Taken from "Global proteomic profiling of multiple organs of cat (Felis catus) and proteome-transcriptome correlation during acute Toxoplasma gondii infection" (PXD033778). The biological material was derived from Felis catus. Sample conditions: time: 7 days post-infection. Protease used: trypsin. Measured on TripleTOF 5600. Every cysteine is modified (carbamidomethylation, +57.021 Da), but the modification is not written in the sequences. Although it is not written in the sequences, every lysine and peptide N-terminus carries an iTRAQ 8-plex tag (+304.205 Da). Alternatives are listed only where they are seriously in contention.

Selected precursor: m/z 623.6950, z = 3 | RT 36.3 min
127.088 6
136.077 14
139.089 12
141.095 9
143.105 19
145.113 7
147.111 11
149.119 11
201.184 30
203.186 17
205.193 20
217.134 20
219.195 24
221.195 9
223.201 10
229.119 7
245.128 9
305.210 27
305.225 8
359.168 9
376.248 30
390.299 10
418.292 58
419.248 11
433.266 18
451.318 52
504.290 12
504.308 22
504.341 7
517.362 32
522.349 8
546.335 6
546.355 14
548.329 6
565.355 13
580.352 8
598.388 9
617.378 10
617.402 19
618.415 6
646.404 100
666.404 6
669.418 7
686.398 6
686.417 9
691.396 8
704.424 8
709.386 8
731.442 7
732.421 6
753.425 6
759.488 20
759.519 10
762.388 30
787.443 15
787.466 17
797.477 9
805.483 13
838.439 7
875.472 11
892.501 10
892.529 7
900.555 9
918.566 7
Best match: AQLSTILEEEK 0.99
Modifications: only the fixed ones | Formula: C68[13C]14H141N19[15N]2O27 | Calculated mass: 1868.0716 Da | Intensity explained: 24% | Bond coverage: 9 of 10 | Protein's organism: Felis catus | Measured neutral mass: 1868.063 Da | Stretches of unproven order: none
Fragment matches: 451.318 y1+, 580.352 y2+, 838.439 y4+, 376.248 b1+, 504.308 b2+, 617.402 b3+, 704.424 b4+, 805.483 b5+, 918.566 b6+, 691.396 y3-H2O+, 686.417 b4-H2O+, 787.466 b5-H2O+, 900.555 b6-H2O+, 305.210 tag ion